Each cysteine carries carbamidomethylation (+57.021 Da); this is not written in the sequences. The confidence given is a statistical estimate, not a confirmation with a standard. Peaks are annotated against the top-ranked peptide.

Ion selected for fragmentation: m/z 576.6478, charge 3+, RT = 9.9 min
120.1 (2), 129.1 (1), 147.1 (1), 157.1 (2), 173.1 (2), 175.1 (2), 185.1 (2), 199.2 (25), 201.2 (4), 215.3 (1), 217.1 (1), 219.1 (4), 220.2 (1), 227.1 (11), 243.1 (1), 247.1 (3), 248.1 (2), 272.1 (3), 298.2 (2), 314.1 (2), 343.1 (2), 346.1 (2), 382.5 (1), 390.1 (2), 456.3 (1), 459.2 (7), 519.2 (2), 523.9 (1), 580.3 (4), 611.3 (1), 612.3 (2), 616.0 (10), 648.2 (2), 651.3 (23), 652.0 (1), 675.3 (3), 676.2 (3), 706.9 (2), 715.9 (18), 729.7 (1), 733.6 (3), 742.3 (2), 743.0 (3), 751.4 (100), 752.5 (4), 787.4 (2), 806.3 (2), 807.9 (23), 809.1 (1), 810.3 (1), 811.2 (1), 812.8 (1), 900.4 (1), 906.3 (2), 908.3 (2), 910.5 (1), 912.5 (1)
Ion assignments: 175.1 (y1 +R); 459.2 (y7++); 580.3 (y9++ +LE); 616.0 (y10++ +A); 651.3 (y11++ +A); 715.9 (y12++ +E); 751.4 (y13++ +A); 807.9 (y14++ +L); 227.1 (b2 +LL); 157.1 (y1-H2O); 706.9 (y12-H2O++); 199.2 (a2)
Interpretation: LLAEAALELREENTR (high)
Modifications: none
Chemical formula: C73H126N22O26
Calculated mass: 1726.9214 Da
Bonds covered: 8 of 14
Order taken from the database: L7-E8, L9-T14

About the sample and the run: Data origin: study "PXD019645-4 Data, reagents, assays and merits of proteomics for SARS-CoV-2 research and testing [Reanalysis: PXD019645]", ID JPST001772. Digestion of the proteins employed trypsin. MS used: Orbitrap Fusion Lumos. Fragments were measured at unit resolution, so match them within 0.5 m/z.